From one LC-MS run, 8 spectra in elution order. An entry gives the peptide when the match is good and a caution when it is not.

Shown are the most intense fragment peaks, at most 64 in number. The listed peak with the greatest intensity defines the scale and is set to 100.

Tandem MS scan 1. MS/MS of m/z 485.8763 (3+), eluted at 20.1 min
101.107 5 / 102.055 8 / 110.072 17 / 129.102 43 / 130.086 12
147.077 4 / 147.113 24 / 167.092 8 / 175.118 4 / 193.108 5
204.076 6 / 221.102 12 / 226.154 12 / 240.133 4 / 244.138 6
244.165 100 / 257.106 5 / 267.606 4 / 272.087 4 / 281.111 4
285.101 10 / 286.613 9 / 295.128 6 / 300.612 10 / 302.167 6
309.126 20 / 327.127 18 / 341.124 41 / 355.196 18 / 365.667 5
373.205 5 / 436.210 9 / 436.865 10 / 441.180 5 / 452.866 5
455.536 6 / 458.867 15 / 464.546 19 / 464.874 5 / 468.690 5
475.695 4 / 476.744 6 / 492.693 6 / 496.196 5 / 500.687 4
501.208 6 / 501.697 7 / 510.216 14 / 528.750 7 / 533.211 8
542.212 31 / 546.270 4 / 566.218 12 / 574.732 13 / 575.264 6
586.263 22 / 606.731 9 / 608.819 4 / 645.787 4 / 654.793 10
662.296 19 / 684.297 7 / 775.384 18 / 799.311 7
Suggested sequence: M(+15.99)HDSH(+57.02)LSSDEPK
Conf.: moderate, 65%
Could also be: M(+15.99)HD(+57.02)SHLSSDEPK - very low, 5%
Same sequence; the site is what is uncertain.
Ions assigned (best match): 244.165: y2; 129.102: y1-18; 341.124: b5^2; 542.212: b9^2; 147.113: y1; 586.263: y10^2; 464.546: prec-64^3; 662.296: y6; 775.384: y7; 355.196: y3-18; 110.072: imm(H); 221.102: b2-64; 130.086: y1-17; 226.154: y2-18; 436.865: y11^3; 285.101: b2; 654.793: y11^2; 606.731: b10^2; 102.055: imm(E); 528.750: y9^2; 575.264: y5; 373.205: y3; 101.107: imm(K); 257.106: a2; 441.180: b7^2; 645.787: y11-18^2; 475.695: b8-18^2

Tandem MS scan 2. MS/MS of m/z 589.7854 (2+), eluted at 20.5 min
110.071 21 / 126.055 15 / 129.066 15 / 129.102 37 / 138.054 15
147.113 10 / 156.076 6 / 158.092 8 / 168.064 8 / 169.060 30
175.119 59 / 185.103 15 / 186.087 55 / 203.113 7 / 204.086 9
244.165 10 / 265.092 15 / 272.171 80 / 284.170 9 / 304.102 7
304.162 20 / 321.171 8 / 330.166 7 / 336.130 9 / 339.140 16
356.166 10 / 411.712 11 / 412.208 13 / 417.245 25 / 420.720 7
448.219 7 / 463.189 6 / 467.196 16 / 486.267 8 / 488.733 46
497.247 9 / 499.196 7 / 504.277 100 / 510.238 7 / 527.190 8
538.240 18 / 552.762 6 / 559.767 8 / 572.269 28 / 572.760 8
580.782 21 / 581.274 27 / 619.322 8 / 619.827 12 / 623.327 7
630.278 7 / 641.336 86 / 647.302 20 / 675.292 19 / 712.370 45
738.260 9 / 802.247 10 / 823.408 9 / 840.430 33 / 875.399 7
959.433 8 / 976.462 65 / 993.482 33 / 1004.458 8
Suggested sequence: GQH(+15.99)QAHSLER
Conf.: high, 90%
Ions assigned: 504.277: y4; 641.336: y5; 976.462: y8-17; 175.119: y1; 186.087: b2; 488.733: y8-17^2; 712.370: y6; 840.430: y7; 993.482: y8; 169.060: b2-17; 581.274: prec-17^2; 417.245: y3; 110.071: imm(H); 580.782: prec-18^2; 647.302: a6; 304.162: y2; 675.292: b6; 538.240: b5; 339.140: b3; 467.196: b4; 412.208: y7-17^2; 411.712: y7-18^2; 497.247: y8^2; 823.408: y7-17; 1004.458: b9; 158.092: a2; 486.267: y4-18; 321.171: y5^2; 330.166: int SLE; 510.238: a5; 420.720: y7^2; 623.327: y5-18; 875.399: b8; 552.762: y9-17^2

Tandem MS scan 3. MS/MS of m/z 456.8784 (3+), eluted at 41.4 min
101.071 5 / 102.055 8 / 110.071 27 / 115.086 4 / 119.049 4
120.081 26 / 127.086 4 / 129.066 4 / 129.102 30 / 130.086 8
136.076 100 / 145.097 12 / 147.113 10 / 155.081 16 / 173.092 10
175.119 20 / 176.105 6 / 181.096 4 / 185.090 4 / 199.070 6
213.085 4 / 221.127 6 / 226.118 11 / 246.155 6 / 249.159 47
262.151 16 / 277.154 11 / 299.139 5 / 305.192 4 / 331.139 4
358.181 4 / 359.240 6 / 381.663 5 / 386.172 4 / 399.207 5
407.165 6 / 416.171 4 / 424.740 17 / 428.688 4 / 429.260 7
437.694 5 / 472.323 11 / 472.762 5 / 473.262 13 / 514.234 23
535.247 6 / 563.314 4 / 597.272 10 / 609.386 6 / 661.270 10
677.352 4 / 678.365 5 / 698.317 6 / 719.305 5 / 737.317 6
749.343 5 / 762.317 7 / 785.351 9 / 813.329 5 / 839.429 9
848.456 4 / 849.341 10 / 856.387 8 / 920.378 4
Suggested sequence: YLATASTM(+15.99)DH(+15.99)AR
Conf.: moderate, 70%
Ions assigned: 136.076: imm(Y); 249.159: a2; 110.071: imm(H); 514.234: y4; 175.119: y1; 155.081: int AT-18; 145.097: int AT-28; 277.154: b2; 597.272: y5-64; 173.092: int AT; 661.270: y5; 849.341: y7; 785.351: y7-64; 856.387: y8-64; 762.317: y6; 698.317: y6-64; 246.155: y2; 299.139: y5-64^2; 399.207: y3; 381.663: y6^2; 920.378: y8; 331.139: y5^2; 416.171: y7-18^2

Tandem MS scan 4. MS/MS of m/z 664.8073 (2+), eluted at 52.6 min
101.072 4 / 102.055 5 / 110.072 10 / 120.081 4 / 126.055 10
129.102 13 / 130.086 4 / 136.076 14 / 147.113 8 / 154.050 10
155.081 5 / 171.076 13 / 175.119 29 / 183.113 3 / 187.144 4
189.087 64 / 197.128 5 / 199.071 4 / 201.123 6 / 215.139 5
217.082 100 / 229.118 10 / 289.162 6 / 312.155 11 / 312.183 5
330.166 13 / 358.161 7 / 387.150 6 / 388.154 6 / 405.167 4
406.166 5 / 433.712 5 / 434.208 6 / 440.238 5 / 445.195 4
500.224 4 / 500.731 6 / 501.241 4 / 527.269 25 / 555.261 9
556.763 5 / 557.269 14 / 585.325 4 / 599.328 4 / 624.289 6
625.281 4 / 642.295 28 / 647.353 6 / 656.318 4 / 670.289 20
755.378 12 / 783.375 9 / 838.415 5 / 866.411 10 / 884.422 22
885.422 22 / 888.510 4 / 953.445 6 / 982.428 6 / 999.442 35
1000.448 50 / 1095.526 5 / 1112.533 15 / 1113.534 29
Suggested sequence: SELDT(+27.99)IDSQHR
Conf.: moderate, 80%
Could also be: SELDTIDS(+27.99)QHR - very low, 5%
Same sequence; the site is what is uncertain.
Ions assigned (best match): 217.082: b2; 189.087: a2; 999.442: y8; 175.119: y1; 642.295: y5; 527.269: y4; 885.422: y7 M+1; 884.422: y7; 1112.533: y9; 330.166: b3; 755.378: y6; 312.155: b3-18; 866.411: y7-18; 110.072: imm(H); 229.118: int LD; 358.161: int ELD; 201.123: int LD-28; 982.428: y8-17; 624.289: y5-18; 102.055: imm(E); 440.238: y3; 433.712: y7-18^2; 500.224: y8^2; 199.071: b2-18; 101.072: imm(Q); 445.195: b4

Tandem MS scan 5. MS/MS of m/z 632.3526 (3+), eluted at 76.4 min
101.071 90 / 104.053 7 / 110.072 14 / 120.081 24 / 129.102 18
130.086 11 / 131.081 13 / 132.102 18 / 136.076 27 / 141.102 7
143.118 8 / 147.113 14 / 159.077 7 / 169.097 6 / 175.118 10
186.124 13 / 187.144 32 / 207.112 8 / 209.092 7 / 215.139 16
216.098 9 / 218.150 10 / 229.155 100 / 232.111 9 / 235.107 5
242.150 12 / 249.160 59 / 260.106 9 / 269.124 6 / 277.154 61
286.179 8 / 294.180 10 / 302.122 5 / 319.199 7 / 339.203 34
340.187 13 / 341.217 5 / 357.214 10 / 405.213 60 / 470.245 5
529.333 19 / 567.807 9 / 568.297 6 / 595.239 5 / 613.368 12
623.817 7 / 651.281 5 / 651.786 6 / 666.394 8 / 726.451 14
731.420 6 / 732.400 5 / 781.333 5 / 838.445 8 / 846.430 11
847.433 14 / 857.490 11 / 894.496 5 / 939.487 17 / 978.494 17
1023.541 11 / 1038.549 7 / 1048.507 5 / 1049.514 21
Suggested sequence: SAGIK(+57.02)VIMVTGDHPITAK
Conf.: moderate, 65%
Ions assigned: 529.333: y5; 129.102: y1-18; 939.487: y9; 726.451: b7; 147.113: y1; 110.072: imm(H); 131.081: a2; 613.368: b6; 857.490: b8; 130.086: y1-17; 218.150: y2; 216.098: b3; 838.445: y8; 666.394: y6; 159.077: b2; 104.053: imm(M); 1038.549: y10; 319.199: y3; 470.245: y9^2

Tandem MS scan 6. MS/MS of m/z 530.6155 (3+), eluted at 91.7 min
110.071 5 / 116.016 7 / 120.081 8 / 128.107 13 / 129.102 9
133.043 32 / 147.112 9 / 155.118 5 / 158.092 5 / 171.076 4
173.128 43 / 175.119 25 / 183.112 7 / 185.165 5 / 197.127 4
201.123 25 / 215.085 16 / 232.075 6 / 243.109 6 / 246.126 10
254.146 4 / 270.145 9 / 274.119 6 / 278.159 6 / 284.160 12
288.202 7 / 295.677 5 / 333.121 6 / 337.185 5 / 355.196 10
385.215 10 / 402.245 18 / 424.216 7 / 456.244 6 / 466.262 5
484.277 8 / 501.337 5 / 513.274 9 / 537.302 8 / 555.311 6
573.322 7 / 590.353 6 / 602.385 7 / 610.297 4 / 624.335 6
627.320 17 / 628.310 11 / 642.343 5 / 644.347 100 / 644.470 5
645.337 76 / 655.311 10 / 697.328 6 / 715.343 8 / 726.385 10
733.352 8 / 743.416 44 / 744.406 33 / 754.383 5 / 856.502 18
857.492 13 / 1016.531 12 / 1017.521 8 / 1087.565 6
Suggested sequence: VTSLTAC(+57.02)LVN(+0.98)QNLR
Conf.: very low, 35%
Could also be: VTSLTAC(+57.02)LVNQNLR at M+1 - very low, 35%; VTSLTAC(+57.02)LVNQ(+0.98)NLR - very low, 10%
Ions assigned (best match): 645.337: y5; 173.128: a2; 744.406: y6; 133.043: imm(C(cam)); 175.119: y1; 201.123: b2; 402.245: y3; 857.492: y7; 628.310: y5-17; 385.215: y3-17; 270.145: b3-18; 513.274: y4-17; 715.343: b7-18; 1017.521: y8; 484.277: b5-18; 733.352: b7; 288.202: y2; 183.112: b2-18; 573.322: b6; 333.121: int TAC(+57.02); 555.311: b6-18; 243.109: int QN; 456.244: int LVN(+0.98)Q; 232.075: int AC(+57.02); 158.092: y1-17

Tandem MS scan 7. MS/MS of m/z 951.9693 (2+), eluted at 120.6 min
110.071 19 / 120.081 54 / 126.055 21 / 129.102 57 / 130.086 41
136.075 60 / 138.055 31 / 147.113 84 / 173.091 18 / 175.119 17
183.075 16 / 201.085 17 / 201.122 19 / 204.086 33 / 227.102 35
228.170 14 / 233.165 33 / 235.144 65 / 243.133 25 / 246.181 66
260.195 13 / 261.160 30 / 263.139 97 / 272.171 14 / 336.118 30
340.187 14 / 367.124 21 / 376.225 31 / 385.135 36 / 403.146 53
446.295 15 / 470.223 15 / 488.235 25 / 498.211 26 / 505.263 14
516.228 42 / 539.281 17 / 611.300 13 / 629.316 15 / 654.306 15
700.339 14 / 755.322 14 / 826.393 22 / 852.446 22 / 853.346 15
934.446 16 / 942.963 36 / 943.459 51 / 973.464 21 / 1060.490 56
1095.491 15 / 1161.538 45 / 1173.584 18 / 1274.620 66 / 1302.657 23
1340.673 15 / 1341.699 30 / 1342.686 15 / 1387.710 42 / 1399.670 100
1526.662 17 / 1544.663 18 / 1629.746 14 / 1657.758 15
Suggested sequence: EASDIILTDDNFTSIVK + a sodium ion in place of a proton (+21.982 Da) (site open)
Conf.: high, 90%
Ions assigned: 147.113: y1; 1274.620: y11; 246.181: y2; 129.102: y1-18; 1060.490: y9; 120.081: imm(F); 403.146: b4; 943.459: prec-17^2; 1161.538: y10; 516.228: b5; 1387.710: y12; 130.086: y1-17; 942.963: prec-18^2; 385.135: b4-18; 498.211: b5-18; 488.235: a5; 201.122: int SI; 1544.663: b14; 173.091: a2; 201.085: b2; 1526.662: b14-18; 183.075: b2-18; 629.316: b6; 1095.491: b10; 1657.758: b15; 446.295: y4; 228.170: y2-18; 611.300: b6-18

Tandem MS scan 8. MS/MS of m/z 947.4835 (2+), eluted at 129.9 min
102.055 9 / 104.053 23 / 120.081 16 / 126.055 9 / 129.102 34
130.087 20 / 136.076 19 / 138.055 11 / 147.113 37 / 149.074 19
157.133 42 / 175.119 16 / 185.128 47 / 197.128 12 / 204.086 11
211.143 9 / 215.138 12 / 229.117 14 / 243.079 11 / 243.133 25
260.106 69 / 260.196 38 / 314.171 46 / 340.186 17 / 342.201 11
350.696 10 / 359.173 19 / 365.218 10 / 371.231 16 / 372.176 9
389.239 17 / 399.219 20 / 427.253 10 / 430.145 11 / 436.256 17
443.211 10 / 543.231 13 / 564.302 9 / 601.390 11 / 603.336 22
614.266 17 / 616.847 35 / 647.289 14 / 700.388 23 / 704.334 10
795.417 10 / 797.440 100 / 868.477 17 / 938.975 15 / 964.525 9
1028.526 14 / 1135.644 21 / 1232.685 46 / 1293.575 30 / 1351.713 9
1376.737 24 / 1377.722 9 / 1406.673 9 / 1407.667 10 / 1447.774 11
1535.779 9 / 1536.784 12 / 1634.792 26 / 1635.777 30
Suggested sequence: MQVNAEEVVVGDLVEIK with a sodium ion in place of a proton (+21.982 Da); the site is not settled
Conf.: low, 40%
Ions assigned: 260.106: b2; 260.196: y2; 147.113: y1; 129.102: y1-18; 1293.575: b12; 104.053: imm(M); 130.087: y1-17; 359.173: b3; 389.239: y3; 371.231: y3-18; 938.975: prec-17^2; 1536.784: y14 M+1; 342.201: int LVE; 601.390: y5; 243.079: b2-17; 427.253: int EVVV; 102.055: imm(E); 1535.779: y14

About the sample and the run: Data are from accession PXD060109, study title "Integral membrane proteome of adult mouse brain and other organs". Species sampled: Mus musculus. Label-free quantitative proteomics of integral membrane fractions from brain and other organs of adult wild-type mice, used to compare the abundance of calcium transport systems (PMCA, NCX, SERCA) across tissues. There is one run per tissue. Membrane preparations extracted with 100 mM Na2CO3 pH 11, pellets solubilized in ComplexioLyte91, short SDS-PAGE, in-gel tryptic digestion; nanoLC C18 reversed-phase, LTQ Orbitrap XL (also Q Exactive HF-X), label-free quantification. Sample details: genotype: wild type; material: forebrain; extract: integral membrane fraction (carbonate-extracted); time: adult. Enzymatic digestion was performed using trypsin.